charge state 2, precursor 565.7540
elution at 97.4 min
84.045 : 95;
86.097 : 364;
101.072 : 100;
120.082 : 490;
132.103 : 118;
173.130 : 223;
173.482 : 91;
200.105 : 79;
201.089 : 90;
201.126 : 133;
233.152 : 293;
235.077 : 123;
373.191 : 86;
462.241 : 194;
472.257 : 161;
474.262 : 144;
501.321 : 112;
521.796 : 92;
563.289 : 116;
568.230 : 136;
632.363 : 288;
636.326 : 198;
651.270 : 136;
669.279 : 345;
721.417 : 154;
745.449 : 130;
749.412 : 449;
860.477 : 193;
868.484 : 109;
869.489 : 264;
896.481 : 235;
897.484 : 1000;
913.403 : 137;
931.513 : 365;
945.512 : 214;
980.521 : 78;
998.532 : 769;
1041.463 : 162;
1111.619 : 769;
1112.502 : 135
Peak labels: 462.241 = y4 | 563.289 = y5 +T | 235.077 = b2 +SM[Oxidation] | 568.230 = b4 +WF | 669.279 = b5 +T | 913.403 = b7 +PF | 1041.463 = b8 +Q | 200.105 = y2-H2O | 201.089 = y2-NH3 | 651.270 = b5-H2O | 373.191 = PFQ internal | 84.045 = immonium Q-NH3 | 101.072 = immonium Q | 120.082 = immonium F
Rank 1: SM[Oxidation]WFTPFQA
Confidence in the match: 99%
Modified residues: oxidation on M2; Mass error: +2.8 ppm; Explained intensity: 24%; Bond coverage: 5 of 8; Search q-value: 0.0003; Precursor neutral mass: 1129.493 Da; Order taken from the database: S1-M2, W3-F4, P6-F7

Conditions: The sample is from Homo sapiens. Experimental condition: run type: fraction series; strain: SK-N-MC expressing HLA-A*02:01; material: cells; health: Ewing sarcoma; treatment: untreated; extract: HLA class I peptides (bb7.2 immunoprecipitation); fraction: 10. Enzyme: none (no digestion step). The spectra were recorded on Orbitrap Fusion.